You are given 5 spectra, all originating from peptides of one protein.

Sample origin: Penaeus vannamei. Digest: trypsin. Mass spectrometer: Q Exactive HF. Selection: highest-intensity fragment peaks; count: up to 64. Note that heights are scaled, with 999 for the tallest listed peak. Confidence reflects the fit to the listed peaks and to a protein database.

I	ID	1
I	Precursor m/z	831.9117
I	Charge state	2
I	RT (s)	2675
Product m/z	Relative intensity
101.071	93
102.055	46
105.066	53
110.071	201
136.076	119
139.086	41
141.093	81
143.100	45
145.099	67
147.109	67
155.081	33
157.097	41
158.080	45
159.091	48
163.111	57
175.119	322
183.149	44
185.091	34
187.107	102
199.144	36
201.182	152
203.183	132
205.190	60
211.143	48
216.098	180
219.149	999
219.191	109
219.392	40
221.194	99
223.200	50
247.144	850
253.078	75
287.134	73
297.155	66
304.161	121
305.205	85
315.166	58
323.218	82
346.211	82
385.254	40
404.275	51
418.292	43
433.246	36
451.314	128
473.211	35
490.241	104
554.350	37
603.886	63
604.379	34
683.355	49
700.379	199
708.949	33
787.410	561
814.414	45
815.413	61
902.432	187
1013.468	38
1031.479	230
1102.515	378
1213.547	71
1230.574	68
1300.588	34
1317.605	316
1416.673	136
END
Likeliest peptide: FVVSQAEDSPLWER, probability 99%
Marked peaks: 175.12 y1, 304.16 y2, 490.24 y3, 700.38 y5, 787.41 y6, 902.43 y7, 1031.48 y8, 1102.52 y9, 1230.57 y10, 1317.61 y11, 1416.67 y12, 247.14 b2, 346.21 b3, 433.25 b4, 287.13 y2-17, 473.21 y3-17, 683.36 y5-17, 1013.47 y8-18, 1213.55 y10-17, 1300.59 y11-17, 219.15 a2, 157.10 int(SP-28), 183.15 int(PL-28), 185.09 int(SP), 187.11 int(VS), 199.14 int(VV), 211.14 int(PL), 216.10 int(SQ), 297.16 int(VSQ-18), 315.17 int(VSQ), 101.07 imm Q, 102.06 imm E, 159.09 imm W

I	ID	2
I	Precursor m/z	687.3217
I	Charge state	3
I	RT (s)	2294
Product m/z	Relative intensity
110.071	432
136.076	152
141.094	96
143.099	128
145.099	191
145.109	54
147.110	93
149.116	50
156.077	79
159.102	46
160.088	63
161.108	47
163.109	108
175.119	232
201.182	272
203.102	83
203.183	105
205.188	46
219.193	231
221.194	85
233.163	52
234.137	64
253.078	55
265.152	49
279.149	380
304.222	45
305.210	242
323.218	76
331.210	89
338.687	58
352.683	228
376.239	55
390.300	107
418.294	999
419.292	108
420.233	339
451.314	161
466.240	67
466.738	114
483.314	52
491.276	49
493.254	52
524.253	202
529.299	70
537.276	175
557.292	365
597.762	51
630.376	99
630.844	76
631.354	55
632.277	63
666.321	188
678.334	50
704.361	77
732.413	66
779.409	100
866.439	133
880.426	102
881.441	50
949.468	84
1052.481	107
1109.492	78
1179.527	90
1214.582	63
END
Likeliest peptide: (itraq8)-DHFLDDM(ox)SLEAYQR, probability 99%
Marked peaks: 175.12 y1, 466.24 y3, 537.28 y4, 666.32 y5, 779.41 y6, 866.44 y7, 420.23 b1, 557.29 b2, 279.15 b2^2, 704.36 b3, 352.68 b3^2, 466.74 b5^2, 524.25 b6^2, 597.76 b7^2, 949.47 y8-64, 632.28 b8-18^2, 529.30 a2, 110.07 imm H, 136.08 imm Y, 305.21 intact tag

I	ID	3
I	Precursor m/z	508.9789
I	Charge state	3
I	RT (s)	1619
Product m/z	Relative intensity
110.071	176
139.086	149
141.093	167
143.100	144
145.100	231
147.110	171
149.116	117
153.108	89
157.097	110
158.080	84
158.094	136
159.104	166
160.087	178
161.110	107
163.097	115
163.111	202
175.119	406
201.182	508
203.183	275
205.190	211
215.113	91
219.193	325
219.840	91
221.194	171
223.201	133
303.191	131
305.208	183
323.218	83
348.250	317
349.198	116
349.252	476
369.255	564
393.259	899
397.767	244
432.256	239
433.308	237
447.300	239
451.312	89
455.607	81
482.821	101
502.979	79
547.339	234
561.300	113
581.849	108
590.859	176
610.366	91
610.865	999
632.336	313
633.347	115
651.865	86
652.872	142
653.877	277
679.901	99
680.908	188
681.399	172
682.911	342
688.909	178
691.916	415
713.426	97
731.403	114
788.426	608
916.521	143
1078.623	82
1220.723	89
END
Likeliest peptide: (itraq8)-K(itraq8)GVAESLGR, probability 99%
Marked peaks: 175.12 y1, 432.26 y4, 561.30 y5, 632.34 y6, 731.40 y7, 788.43 y8, 369.26 b1^2, 397.77 b2^2, 447.30 b3^2, 482.82 b4^2, 547.34 b5^2, 590.86 b6^2, 158.09 y1-17, 215.11 y2-17, 581.85 b6-18^2, 502.98 p-18^3

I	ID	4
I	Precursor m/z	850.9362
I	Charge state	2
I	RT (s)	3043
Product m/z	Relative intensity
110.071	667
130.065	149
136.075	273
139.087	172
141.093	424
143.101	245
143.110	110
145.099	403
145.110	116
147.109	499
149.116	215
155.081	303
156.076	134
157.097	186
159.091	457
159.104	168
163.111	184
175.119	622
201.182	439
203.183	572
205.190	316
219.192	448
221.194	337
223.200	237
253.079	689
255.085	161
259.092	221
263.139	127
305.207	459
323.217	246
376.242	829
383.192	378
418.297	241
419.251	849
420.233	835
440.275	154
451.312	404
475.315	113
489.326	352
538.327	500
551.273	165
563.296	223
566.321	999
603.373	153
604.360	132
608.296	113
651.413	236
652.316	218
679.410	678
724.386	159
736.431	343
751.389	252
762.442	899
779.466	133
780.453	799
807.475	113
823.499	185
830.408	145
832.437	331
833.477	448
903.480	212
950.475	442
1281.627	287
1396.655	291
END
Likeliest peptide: (itraq8)-DMTVPEFSAMIR, probability 99%
Marked peaks: 175.12 y1, 419.25 y3, 724.39 y6, 950.48 y8, 1281.63 y11, 420.23 b1, 551.27 b2, 652.32 b3, 751.39 b4

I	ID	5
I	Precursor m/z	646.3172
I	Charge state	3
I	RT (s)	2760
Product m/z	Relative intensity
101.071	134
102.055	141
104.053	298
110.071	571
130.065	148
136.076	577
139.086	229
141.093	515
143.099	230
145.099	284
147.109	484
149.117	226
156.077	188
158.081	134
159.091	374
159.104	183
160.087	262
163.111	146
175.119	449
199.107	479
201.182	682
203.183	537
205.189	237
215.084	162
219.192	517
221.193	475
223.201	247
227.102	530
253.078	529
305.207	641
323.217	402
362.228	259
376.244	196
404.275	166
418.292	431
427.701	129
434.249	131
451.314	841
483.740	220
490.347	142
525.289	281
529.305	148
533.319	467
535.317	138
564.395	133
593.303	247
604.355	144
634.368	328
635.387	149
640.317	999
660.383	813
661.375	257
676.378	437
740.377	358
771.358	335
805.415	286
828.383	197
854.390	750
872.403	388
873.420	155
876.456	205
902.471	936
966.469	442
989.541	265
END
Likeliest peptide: (itraq8)-GYDMTVPEFSAM(ox)IR, probability 99%
Marked peaks: 175.12 y1, 593.30 y5, 740.38 y6, 966.47 y8, 483.74 y8^2, 362.23 b1, 525.29 b2, 640.32 b3, 771.36 b4, 872.40 b5, 529.31 y5-64, 805.42 y7-64, 902.47 y8-64, 854.39 b5-18, 102.06 imm E, 104.05 imm M, 136.08 imm Y

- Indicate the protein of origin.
  DUF885 domain-containing protein (C7M84_006195, A0A423TFI1).

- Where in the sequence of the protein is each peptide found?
  DHFLDDMSLEAYQR (55-68), KGVAESLGR (222-230), FVVSQAEDSPLWER (231-244), GYDMTVPEFSAMIR (351-364), DMTVPEFSAMIR (353-364).

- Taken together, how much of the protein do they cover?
  8% (51 of 641 residues).